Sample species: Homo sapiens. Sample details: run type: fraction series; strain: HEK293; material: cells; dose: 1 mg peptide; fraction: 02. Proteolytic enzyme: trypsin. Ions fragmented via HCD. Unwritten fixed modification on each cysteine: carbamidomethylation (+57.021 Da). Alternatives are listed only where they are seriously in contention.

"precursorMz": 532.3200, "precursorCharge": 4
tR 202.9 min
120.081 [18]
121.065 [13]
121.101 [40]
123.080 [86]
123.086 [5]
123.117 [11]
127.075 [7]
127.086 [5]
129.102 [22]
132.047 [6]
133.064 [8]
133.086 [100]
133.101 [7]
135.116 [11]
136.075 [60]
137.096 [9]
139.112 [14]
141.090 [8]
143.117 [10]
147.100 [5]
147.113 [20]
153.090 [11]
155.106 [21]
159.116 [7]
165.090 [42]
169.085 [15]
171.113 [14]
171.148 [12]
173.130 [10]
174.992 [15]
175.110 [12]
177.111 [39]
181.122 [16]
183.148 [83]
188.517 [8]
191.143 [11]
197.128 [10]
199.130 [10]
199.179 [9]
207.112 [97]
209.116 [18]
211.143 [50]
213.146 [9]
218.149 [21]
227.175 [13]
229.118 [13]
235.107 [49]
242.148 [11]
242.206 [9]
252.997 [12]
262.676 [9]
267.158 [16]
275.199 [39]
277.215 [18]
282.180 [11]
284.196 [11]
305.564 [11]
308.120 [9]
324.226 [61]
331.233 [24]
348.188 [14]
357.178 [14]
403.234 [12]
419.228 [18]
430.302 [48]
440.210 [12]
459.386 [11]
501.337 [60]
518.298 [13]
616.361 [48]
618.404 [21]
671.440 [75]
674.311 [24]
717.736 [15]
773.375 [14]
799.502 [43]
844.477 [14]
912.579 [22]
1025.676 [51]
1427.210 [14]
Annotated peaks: {"147.113": "y(1) +K", "218.149": "y(2) +A", "331.233": "y(3) +L", "430.302": "y(4) +V", "501.337": "y(5) +A", "671.440": "y(7) +GL", "799.502": "y(8) +Q", "912.579": "y(9) +L", "1025.676": "y(10) +L", "618.404": "y(12)^2 +PI", "235.107": "b(2) +AY", "348.188": "b(3) +L", "129.102": "y(1)-H2O", "674.311": "b(6)-H2O", "773.375": "b(7)-H2O", "207.112": "a(2)", "242.148": "int. GLA", "284.196": "int. LAV", "324.226": "int. PIL", "357.178": "int. LDQ", "136.075": "Y immonium"}
Suggested sequence: AYLDQTVVPILLQGLAVLAK with an M+1 precursor
ID confidence: probable
Mods: none
Molecular formula: C100H169N23O27
Calculated monoisotopic mass: 2124.2558 Da
Share of listed intensity explained: 41%
Backbone bonds with an ion: 12 of 19
From protein: Protein dpy-30 homolog (DPY30, Q9C005)
Location: 55-74
Neutral mass: 2125.251 Da (M+1 peak)